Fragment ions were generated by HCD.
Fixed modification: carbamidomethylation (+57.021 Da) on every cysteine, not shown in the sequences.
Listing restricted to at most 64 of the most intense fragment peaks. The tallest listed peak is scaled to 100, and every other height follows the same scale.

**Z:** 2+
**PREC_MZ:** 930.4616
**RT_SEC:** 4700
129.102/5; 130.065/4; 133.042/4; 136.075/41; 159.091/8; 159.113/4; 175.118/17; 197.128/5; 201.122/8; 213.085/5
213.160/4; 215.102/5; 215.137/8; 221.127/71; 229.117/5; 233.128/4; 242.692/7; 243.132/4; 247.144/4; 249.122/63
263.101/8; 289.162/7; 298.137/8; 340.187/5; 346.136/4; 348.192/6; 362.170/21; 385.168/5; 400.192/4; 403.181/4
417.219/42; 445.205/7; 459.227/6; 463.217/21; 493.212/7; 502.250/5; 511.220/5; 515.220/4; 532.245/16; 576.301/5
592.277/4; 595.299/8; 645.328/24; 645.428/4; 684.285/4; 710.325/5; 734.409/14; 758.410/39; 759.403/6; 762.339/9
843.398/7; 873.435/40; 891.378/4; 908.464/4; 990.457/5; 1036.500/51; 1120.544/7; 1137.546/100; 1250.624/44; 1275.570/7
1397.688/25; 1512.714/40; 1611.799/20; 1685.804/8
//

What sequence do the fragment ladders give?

Precursor: m/z 930.4616; charge: 2+; neutral mass: 1858.909 Da.

y series (read from the C-terminus; start 19.018, water plus a proton):
y1 175.118: +156.100 = R
y2 289.162: +114.044 = N
y3 417.219: +128.057 = Q
y4 532.245: +115.026 = D
y5 645.328: +113.083 = L/I
y6 758.410: +113.082 = L/I
y7 873.435: +115.025 = D
y8 1036.500: +163.065 = Y
y9 1137.546: +101.046 = T
y10 1250.624: +113.078 = L/I
y11 1397.688: +147.064 = F
y12 1512.714: +115.026 = D
y13 1611.799: +99.085 = V
Subtracting the last y ion from MH+: 248.12 = a gap that could be F + T

b ions in order from the N-terminus, measured from a proton (1.007):
b2 249.122: +248.115 = a gap that could be F + T
b3 348.192: +99.070 = V
b4 463.217: +115.025 = D
b? 1685.804: +1222.587 = a stretch that the mass alone does not identify
Beyond the last b ion, up to the whole peptide (MH+, less water): 156.10 = R

That gives (248.115 Da)VDFLTYDLLDQNR; these steps do not settle the rest. Each L may be isoleucine.

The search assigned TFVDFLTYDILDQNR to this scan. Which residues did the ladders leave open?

Gap 248.115 -> TF (248.116)
Peptide mass: 1858.910 Da (calculated).

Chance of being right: 99%
Annotation: 136.08 [Y immonium]; 175.12 [y1]; 197.13 [int(LT-H2O)]; 201.12 [int(DI-CO)]; 215.10 [int(VD)]; 215.14 [int(LT)]; 221.13 [a2]; 229.12 [int(DI)]; 247.14 [int(FV)]; 249.12 [b2]; 263.10 [int(DF)]; 289.16 [y2]; 348.19 [b3]; 362.17 [int(FVD)]; 400.19 [y3-NH3]; 417.22 [y3]; 445.21 [b4-H2O]; 463.22 [b4]; 515.22 [y4-NH3]; 532.25 [y4]; 592.28 [b5-H2O]; 645.33 [y5]; 758.41 [y6]; 873.44 [y7]; 1036.50 [y8]; 1137.55 [y9]; 1250.62 [y10]; 1397.69 [y11]; 1512.71 [y12]; 1611.80 [y13]; 1685.80 [b14]